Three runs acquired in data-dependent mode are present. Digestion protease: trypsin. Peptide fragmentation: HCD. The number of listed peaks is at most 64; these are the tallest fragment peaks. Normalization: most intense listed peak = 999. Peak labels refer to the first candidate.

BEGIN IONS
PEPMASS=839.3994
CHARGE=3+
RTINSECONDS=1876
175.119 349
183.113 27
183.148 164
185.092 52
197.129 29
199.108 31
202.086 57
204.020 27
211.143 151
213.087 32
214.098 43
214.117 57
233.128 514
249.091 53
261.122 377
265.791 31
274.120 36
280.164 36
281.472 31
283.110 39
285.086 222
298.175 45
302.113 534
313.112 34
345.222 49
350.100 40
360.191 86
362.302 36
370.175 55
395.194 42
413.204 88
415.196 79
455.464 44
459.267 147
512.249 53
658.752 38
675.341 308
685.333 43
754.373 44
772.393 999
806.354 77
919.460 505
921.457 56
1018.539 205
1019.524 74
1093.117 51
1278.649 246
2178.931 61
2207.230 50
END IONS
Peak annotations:
175.119 y1+
183.148 internal-LP-CO
185.092 internal-PS
199.108 internal-TP
211.143 internal-LP
233.128 internal-PY-CO
261.122 internal-PY
274.120 a2+
280.164 internal-PLS-H2O
298.175 internal-PLS
302.113 b2+
345.222 y3+
350.100 internal-SDM[+15.9949]
360.191 internal-PYV
413.204 internal-PLSD
415.196 b3+
459.267 y4+
512.249 b4+
675.341 y6+
772.393 y7+
919.460 y8+
1018.539 y9+
1278.649 y11+
Sequences that fit:
#1 WDLPLSDM[+15.9949]YTPYVFPSENGLR (prob. 99%)
Molecular formula: C116H166N26O35S
Theoretical neutral mass: 2515.1730 Da
Precursor mass error: +1.4 ppm
Cleavages seen: 11 of 20
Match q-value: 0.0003
Residues whose order the peaks leave open: W1-D2, L5-T10, P11-Y12, S16-E17, G19-L20